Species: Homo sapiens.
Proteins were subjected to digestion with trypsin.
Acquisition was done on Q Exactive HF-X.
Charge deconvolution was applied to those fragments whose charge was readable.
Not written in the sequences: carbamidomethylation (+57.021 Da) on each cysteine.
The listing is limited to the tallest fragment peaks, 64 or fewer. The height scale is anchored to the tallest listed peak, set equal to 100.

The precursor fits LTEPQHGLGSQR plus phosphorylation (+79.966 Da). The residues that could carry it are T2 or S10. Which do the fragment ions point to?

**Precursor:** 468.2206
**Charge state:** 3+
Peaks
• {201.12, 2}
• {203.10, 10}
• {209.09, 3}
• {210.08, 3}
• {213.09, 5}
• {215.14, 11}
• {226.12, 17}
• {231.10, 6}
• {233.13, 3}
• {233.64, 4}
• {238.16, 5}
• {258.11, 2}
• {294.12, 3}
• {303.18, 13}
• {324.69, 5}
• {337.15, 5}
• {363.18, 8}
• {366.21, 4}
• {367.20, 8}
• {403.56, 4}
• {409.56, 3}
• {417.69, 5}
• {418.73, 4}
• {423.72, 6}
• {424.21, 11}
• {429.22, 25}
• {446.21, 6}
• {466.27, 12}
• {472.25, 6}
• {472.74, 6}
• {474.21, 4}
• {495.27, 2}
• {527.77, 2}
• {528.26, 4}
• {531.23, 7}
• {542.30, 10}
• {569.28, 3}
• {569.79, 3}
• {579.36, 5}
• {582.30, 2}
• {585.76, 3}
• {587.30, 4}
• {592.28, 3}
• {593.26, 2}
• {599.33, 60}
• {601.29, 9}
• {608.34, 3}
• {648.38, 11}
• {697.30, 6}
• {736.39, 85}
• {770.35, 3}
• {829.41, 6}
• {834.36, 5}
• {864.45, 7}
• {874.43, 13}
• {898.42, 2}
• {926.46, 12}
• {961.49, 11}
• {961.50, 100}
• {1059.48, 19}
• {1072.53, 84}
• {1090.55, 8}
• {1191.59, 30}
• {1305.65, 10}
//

Answer: S10 (LTEPQHGLGS(+79.97)QR). Ion evidence (b(2) at 215.14, y(6) at 697.30 and y(9) at 1059.48) fits S10, not T2.

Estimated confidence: 99%
Assignments: 203.10: internal TE-CO | 213.09: internal TE-H2O | 215.14: b(2) | 226.12: internal PQ | 231.10: internal TE | 303.18: y(2) | 363.18: internal PQH | 417.69: y(7)²⁺ | 429.22: y(4)-H3PO4 | 542.30: y(5)-H3PO4 | 585.76: y(10)-H2O²⁺ | 599.33: y(6)-H3PO4 | 697.30: y(6) | 736.39: y(7)-H3PO4 | 834.36: y(7) | 864.45: y(8)-H3PO4 | 961.50: y(9)-H3PO4 | 1059.48: y(9) | 1090.55: y(10)-H3PO4 | 1191.59: y(11)-H3PO4